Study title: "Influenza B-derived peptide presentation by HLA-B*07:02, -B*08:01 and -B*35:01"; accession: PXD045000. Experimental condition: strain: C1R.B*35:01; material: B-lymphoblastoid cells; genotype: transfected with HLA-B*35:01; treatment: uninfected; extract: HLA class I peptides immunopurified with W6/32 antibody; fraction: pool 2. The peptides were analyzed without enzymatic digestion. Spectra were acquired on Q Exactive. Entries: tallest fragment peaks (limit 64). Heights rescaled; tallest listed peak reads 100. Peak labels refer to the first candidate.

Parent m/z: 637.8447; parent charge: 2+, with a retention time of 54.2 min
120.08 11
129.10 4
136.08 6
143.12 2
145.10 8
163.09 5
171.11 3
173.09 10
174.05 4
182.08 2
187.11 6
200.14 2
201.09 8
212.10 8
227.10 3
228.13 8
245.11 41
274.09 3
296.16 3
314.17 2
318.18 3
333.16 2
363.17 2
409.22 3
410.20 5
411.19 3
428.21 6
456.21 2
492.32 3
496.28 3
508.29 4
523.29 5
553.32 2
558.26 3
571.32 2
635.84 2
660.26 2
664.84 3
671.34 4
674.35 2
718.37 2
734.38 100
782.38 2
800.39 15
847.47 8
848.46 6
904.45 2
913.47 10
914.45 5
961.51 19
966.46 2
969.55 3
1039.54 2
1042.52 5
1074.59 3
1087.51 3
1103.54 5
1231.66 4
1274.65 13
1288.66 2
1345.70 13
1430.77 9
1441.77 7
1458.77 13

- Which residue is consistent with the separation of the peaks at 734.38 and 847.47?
  Observed 113.09, residue mass 113.08, matched to leucine or isoleucine (L/I).

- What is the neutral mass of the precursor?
  A neutral mass of 1273.675 Da follows from (m/z − 1.00728) × 2.

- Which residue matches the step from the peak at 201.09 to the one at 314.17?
  Difference 113.08, in line with leucine or isoleucine (L/I) (residue mass 113.08).

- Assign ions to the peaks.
  m/z 182.08: y1 +Y
m/z 409.22: y3 +AR
m/z 508.29: y4 +V
m/z 734.38: y6 +PE
m/z 847.47: y7 +L
m/z 961.51: y8 +N
m/z 1074.59: y9 +L
m/z 201.09: b2 +EA
m/z 314.17: b3 +L
m/z 428.21: b4 +N
m/z 296.16: b3-H2O
m/z 410.20: b4-H2O
m/z 411.19: b4-NH3
m/z 523.29: b5-H2O
m/z 173.09: a2
m/z 143.12: int. VA-CO
m/z 171.11: int. VA
m/z 200.14: int. LN-CO
m/z 227.10: int. PE
m/z 228.13: int. LN
m/z 136.08: immonium Y

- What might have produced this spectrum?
  EALNLPEVARY, very strong

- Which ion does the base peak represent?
  Ion: y6. m/z: 734.38. Corresponds to the last 6 residues (PEVARY), charge 1+.

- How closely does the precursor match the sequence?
  Referenced to the computed m/z of 637.8406, the error is +6.4 ppm.

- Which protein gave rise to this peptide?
  UDP-glucose 6-dehydrogenase (UGDH, O60701), residues 289 to 299.